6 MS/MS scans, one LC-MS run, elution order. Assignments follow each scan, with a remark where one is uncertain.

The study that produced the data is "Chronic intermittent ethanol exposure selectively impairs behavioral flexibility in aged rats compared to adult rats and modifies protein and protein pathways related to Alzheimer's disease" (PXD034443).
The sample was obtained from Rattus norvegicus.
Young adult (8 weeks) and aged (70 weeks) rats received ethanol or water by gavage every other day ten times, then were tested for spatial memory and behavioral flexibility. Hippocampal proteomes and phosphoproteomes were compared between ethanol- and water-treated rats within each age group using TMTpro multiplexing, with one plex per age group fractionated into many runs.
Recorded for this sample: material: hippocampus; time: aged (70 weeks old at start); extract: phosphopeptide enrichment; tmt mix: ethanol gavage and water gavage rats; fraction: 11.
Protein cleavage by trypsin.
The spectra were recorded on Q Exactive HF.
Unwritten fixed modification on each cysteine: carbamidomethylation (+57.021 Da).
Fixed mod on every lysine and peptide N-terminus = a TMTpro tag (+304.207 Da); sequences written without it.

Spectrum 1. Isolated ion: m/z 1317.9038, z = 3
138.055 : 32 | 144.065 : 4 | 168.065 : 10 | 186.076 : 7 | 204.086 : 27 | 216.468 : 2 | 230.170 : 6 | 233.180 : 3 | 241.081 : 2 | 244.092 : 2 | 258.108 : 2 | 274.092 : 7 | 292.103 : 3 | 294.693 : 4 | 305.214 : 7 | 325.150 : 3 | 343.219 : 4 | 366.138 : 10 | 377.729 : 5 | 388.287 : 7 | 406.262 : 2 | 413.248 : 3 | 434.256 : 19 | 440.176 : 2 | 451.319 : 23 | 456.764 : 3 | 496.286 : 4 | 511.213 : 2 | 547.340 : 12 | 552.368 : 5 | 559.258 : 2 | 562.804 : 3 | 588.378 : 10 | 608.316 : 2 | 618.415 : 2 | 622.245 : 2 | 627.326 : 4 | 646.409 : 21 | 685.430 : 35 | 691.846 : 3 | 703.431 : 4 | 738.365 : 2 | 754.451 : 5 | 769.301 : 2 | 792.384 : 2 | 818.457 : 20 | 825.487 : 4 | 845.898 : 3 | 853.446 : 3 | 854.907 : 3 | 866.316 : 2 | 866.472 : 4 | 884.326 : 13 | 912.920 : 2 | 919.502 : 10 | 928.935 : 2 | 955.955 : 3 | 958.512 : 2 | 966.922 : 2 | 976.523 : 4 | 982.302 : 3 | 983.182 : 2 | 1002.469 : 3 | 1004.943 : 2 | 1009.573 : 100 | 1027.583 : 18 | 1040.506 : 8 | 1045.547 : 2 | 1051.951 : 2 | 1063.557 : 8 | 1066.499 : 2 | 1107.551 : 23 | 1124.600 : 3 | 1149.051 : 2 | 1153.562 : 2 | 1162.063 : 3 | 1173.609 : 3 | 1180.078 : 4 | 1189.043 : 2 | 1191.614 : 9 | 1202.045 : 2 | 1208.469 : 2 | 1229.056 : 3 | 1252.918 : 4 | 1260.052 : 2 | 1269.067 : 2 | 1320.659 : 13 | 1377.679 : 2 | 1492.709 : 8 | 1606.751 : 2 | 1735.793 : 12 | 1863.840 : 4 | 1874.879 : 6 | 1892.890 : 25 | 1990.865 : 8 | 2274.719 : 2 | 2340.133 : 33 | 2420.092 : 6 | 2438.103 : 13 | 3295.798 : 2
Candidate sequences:
1. ELVGDTGSQEGDNEQPS[Phospho]GSEAEEDPSAS[Phospho]PHK (prob. 50%)
2. ELVGDTGSQEGDNEQPSGS[Phospho]EAEEDPSAS[Phospho]PHK (prob. 50%)
Localization is not certain.
Fragment matches (top candidate): 244.092 (int(NE)), 258.108 (int(QE)), 294.693 (y2 2+), 305.214 (cleaved tag), 343.219 (y3 2+), 377.729 (y4-H3PO4 2+), 406.262 (a1), 413.248 (y5-H3PO4 2+), 434.256 (b1), 451.319 (y1), 456.764 (y6-H3PO4 2+), 547.340 (b2), 562.804 (y8-H3PO4 2+), 588.378 (y2), 618.415 (a3), 627.326 (y9-H3PO4 2+), 646.409 (b3), 685.430 (y3), 691.846 (y10-H3PO4 2+), 703.431 (b4), 754.451 (y4-H3PO4), 818.457 (b5), 825.487 (y5-H3PO4), 919.502 (b6), 958.512 (b7-H2O), 976.523 (b7), 1009.573 (y7-H3PO4), 1045.547 (b8-H2O), 1063.557 (b8), 1107.551 (y7), 1124.600 (y8-H3PO4), 1173.609 (b9-H2O), 1191.614 (b9), 1320.659 (b10), 1377.679 (b11), 1492.709 (b12), 1606.751 (b13), 1735.793 (b14), 1863.840 (b15), 1990.865 (y16-H3PO4)

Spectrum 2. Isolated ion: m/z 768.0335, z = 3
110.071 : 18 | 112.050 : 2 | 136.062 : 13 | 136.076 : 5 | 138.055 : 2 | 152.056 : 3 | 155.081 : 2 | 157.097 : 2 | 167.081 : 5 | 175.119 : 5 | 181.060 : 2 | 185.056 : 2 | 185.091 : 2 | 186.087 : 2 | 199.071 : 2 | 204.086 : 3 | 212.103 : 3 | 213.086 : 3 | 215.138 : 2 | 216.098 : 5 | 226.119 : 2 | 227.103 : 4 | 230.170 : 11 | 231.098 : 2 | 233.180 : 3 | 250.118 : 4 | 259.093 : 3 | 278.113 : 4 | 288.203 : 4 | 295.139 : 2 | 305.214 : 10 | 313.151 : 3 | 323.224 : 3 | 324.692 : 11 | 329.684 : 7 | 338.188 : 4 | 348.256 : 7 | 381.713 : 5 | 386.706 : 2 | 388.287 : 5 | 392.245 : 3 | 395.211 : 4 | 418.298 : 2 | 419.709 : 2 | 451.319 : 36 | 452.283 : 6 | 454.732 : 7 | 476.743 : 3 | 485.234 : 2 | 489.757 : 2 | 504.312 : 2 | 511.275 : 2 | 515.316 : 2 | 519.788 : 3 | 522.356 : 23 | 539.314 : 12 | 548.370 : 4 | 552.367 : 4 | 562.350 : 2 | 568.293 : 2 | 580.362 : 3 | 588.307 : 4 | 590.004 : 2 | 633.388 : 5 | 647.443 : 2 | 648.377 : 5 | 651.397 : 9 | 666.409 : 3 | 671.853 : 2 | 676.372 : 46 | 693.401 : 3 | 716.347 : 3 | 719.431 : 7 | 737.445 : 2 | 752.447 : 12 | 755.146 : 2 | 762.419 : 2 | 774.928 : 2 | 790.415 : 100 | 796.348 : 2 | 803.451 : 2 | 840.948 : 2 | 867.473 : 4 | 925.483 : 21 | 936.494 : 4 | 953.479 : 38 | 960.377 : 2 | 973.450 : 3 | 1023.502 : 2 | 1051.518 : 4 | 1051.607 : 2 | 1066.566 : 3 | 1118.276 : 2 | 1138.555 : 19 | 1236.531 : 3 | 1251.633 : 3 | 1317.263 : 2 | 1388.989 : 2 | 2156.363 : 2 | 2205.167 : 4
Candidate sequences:
1. FSHNYLSDS[Phospho]DTEAK (prob. 70%)
2. FSHNYLS[Phospho]DSDTEAK (prob. 25%)
Localization is not certain.
Fragment matches (top candidate): 110.071 (immonium H), 136.076 (immonium Y), 213.086 (int(TE-H2O)), 231.098 (int(TE)), 250.118 (int(NY-CO)), 278.113 (int(NY)), 305.214 (cleaved tag), 329.684 (b3-H2O 2+), 386.706 (b4-H2O 2+), 451.319 (y1), 452.283 (b1), 522.356 (y2), 539.314 (b2), 568.293 (b7-H2O 2+), 633.388 (y3-H2O), 648.377 (a3), 651.397 (y3), 676.372 (b3), 752.447 (y4), 762.419 (a4), 790.415 (b4), 867.473 (y5), 925.483 (a5), 936.494 (y6-H3PO4), 953.479 (b5), 1051.518 (y7-H3PO4), 1066.566 (b6), 1138.555 (y8-H3PO4), 1236.531 (y8), 1251.633 (y9-H3PO4)

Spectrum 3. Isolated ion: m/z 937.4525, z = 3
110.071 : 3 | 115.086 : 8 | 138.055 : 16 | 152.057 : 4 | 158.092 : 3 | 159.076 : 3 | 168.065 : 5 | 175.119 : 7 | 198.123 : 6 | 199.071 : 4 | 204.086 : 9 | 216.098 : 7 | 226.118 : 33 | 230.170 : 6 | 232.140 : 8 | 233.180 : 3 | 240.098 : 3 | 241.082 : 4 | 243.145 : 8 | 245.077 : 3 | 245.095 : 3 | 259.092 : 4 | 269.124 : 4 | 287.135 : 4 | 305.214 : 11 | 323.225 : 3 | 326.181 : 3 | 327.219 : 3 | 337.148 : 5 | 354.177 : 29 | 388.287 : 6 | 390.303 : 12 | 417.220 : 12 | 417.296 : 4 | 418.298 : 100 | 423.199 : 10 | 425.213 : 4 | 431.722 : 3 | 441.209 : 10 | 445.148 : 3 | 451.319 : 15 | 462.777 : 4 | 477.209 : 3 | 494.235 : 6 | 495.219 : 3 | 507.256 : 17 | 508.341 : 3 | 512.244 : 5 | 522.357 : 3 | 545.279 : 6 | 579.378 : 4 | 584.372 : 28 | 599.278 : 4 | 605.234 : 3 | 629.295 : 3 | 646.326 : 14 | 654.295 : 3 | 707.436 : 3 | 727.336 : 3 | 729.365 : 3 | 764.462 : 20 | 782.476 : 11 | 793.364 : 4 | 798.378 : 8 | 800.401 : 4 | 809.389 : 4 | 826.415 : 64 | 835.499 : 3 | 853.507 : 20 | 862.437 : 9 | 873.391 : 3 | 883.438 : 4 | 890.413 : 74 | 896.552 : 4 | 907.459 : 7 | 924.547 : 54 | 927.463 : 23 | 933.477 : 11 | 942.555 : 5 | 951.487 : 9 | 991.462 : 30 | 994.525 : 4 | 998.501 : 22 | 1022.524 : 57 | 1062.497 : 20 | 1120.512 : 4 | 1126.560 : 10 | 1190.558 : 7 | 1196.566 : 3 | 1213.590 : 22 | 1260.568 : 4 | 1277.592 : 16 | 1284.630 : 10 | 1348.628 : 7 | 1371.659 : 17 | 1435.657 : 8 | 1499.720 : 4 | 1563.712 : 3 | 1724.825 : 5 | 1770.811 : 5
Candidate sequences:
1. LPS[Phospho]PTAAPQQSASQATPM[Oxidation]TQGQGR (prob. 99%)
Fragment matches: 158.092 (y1-NH3), 159.076 (int(SA)), 175.119 (y1), 198.123 (int(PQ-CO)), 216.098 (int(QS)), 226.118 (int(PQ)), 232.140 (y2), 245.095 (int(PM[Oxidation])), 269.124 (int(QSA-H2O)), 287.135 (int(QSA)), 305.214 (cleaved tag), 354.177 (int(PQQ)), 390.303 (a1), 417.220 (y4), 418.298 (b1), 425.213 (int(APQQ)), 441.209 (int(PQQS)), 512.244 (int(PQQSA)), 545.279 (y5), 584.372 (b3-H3PO4), 599.278 (int(PQQSAS)), 605.234 (int(PS[Phospho]PTAA)), 629.295 (y6-NH3), 646.326 (y6), 729.365 (y7-CH4SO), 782.476 (b5-H3PO4), 793.364 (y7), 826.415 (y8-CH4SO), 853.507 (b6-H3PO4), 862.437 (b5-H2O), 873.391 (y8-NH3), 890.413 (y8), 924.547 (b7-H3PO4), 927.463 (y9-CH4SO), 933.477 (b6-H2O), 951.487 (b6), 991.462 (y9), 994.525 (a7), 998.501 (y10-CH4SO), 1022.524 (b7), 1062.497 (y10), 1126.560 (y11-CH4SO), 1190.558 (y11), 1213.590 (y12-CH4SO), 1260.568 (y12-NH3), 1277.592 (y12), 1284.630 (y13-CH4SO), 1348.628 (y13), 1371.659 (y14-CH4SO), 1435.657 (y14), 1499.720 (y15-CH4SO), 1563.712 (y15), 1724.825 (y17-CH4SO), 1770.811 (y17-H2O)

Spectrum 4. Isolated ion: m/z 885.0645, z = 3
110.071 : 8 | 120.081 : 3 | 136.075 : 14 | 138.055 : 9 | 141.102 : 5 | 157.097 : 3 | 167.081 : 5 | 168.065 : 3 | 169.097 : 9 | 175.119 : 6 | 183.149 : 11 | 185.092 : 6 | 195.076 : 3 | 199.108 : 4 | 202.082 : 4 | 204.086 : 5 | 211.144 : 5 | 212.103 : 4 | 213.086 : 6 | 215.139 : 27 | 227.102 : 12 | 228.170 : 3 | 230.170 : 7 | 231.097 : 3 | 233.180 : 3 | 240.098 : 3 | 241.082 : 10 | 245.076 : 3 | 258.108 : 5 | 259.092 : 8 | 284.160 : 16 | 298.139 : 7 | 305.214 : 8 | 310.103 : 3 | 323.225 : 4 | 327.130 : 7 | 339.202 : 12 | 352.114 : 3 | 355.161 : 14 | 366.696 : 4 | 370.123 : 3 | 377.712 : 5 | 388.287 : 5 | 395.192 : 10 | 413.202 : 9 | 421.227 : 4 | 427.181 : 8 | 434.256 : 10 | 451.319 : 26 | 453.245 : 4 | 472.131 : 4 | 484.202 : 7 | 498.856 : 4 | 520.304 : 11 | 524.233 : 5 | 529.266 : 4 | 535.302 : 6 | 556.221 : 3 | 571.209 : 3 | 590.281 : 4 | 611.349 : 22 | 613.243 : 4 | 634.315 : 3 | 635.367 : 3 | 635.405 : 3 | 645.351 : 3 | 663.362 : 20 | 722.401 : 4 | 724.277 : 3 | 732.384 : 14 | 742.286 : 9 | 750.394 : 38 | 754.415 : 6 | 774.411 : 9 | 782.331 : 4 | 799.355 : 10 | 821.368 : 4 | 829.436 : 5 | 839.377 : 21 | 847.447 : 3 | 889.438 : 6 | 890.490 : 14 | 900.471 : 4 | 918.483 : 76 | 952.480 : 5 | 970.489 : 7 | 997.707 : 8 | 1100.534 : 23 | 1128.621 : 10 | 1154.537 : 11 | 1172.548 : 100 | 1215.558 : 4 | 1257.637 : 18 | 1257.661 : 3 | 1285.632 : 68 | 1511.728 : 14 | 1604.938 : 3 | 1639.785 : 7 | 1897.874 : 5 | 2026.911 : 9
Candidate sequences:
1. ETQSPAPLQNSSGDPAEEES[Phospho]PV (prob. 98%)
Fragment matches: 215.139 (y2), 284.160 (y3-H3PO4), 298.139 (int(PAE)), 305.214 (cleaved tag), 339.202 (int(PLQ)), 413.202 (y4-H3PO4), 427.181 (int(PAEE)), 434.256 (b1), 453.245 (int(PLQN)), 535.302 (b2), 556.221 (int(PAEEE)), 635.367 (a3), 645.351 (b3-H2O), 663.362 (b3), 722.401 (a4), 732.384 (b4-H2O), 750.394 (b4), 829.436 (b5-H2O), 839.377 (y8-H3PO4), 847.447 (b5), 890.490 (a6), 900.471 (b6-H2O), 918.483 (b6), 1128.621 (b8)

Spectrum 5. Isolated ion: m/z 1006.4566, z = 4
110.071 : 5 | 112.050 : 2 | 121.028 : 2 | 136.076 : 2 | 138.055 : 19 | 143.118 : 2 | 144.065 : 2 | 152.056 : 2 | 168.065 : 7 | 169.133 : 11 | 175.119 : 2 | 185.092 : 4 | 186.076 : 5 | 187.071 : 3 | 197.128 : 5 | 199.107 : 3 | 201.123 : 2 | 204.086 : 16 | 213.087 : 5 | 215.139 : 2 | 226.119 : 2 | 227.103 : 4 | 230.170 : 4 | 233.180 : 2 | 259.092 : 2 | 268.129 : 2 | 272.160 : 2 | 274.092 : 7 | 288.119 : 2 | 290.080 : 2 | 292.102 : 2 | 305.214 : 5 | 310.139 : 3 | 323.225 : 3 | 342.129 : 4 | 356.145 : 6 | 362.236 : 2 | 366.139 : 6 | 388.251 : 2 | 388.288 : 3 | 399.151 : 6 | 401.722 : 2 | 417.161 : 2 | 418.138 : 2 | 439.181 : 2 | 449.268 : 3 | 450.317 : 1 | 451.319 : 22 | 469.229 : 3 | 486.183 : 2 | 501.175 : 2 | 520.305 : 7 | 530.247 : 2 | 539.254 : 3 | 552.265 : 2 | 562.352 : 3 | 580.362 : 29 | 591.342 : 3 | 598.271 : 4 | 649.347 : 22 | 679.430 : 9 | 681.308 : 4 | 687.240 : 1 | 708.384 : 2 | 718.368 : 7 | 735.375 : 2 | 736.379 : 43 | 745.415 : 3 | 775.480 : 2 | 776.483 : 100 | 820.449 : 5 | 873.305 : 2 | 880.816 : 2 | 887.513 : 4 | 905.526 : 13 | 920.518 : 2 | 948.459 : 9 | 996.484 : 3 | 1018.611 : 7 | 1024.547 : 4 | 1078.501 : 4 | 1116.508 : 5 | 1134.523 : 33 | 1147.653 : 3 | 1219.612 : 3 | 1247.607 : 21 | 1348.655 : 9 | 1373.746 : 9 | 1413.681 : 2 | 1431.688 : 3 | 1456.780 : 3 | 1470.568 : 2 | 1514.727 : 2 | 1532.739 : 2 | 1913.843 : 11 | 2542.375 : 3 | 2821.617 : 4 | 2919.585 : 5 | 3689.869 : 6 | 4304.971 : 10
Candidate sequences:
1. GSAESPDEGITTTEGEGECEQT[Phospho]PEELEPVEK (prob. 75%)
2. GSAESPDEGITT[Phospho]TEGEGECEQTPEELEPVEK (prob. 10%)
3. GSAESPDEGITTT[Phospho]EGEGECEQTPEELEPVEK (prob. 10%)
Localization is not certain.
Fragment matches (top candidate): 169.133 (int(PV-CO)), 185.092 (int(SP)), 187.071 (int(EG)), 197.128 (int(PV)), 199.107 (int(PE-CO)), 213.087 (int(PD)), 215.139 (int(IT)), 227.103 (int(PE)), 259.092 (int(EE)), 272.160 (int(GIT)), 288.119 (int(SAE)), 290.080 (int(EC)), 305.214 (cleaved tag), 342.129 (int(PDE)), 356.145 (int(PEE)), 362.236 (b1), 399.151 (int(PDEG)), 417.161 (int(TEGE)), 418.138 (int(CEQ)), 449.268 (b2), 451.319 (y1), 469.229 (int(PEEL)), 520.305 (b3), 562.352 (y2-H2O), 580.362 (y2), 598.271 (int(PEELE)), 649.347 (b4), 679.430 (y3), 708.384 (a5), 718.368 (b5-H2O), 736.379 (b5), 776.483 (y4), 887.513 (y5-H2O), 905.526 (y5), 948.459 (b7), 1018.611 (y6), 1116.508 (b9-H2O), 1134.523 (b9), 1147.653 (y7), 1219.612 (a10), 1247.607 (b10), 1348.655 (b11), 1373.746 (y9), 1431.688 (b12-H2O), 1456.780 (y10-H3PO4), 1532.739 (b13-H2O)

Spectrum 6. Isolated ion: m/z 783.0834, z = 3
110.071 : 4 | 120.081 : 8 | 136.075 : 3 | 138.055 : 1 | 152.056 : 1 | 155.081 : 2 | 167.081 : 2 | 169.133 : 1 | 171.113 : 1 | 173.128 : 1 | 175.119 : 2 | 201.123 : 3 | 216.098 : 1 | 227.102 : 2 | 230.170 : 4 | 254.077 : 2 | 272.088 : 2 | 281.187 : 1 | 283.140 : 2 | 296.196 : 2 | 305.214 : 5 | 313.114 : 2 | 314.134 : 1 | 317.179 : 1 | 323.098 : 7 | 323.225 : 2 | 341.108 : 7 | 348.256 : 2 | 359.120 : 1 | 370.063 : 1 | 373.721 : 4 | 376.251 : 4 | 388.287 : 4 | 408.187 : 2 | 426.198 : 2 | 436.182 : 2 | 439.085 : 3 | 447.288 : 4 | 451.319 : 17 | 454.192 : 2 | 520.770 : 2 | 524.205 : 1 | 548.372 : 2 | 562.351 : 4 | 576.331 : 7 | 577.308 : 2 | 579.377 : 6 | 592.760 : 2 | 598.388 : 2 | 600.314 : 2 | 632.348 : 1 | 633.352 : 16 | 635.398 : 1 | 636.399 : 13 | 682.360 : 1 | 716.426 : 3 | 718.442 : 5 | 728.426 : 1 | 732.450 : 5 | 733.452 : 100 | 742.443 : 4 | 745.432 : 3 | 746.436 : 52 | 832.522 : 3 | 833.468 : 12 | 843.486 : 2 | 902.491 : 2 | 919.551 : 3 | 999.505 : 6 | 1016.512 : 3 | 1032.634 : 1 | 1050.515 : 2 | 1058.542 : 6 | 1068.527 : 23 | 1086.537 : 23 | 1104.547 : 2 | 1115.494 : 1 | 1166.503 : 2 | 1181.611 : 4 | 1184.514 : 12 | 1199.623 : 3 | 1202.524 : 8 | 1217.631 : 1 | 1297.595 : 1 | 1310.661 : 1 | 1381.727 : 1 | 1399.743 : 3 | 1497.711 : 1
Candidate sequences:
1. AAEGISS[Phospho]DSLLSVPGQK (prob. 98%)
Fragment matches: 155.081 (int(PG)), 171.113 (int(GI)), 173.128 (int(IS-CO)), 201.123 (int(IS)), 283.140 (int(PGQ)), 305.214 (cleaved tag), 348.256 (a1), 370.063 (int(SS[Phospho]D)), 376.251 (b1), 447.288 (b2), 451.319 (y1), 562.351 (y2-NH3), 576.331 (b3), 579.377 (y2), 633.352 (b4), 636.399 (y3), 716.426 (y4-NH3), 718.442 (a5), 728.426 (b5-H2O), 733.452 (y4), 746.436 (b5), 832.522 (y5), 833.468 (b6), 902.491 (b7-H3PO4), 919.551 (y6), 1032.634 (y7), 1104.547 (b9-H3PO4), 1115.494 (b8), 1184.514 (b9-H2O), 1202.524 (b9), 1217.631 (b10-H3PO4), 1297.595 (b10-H2O), 1497.711 (b12-H2O)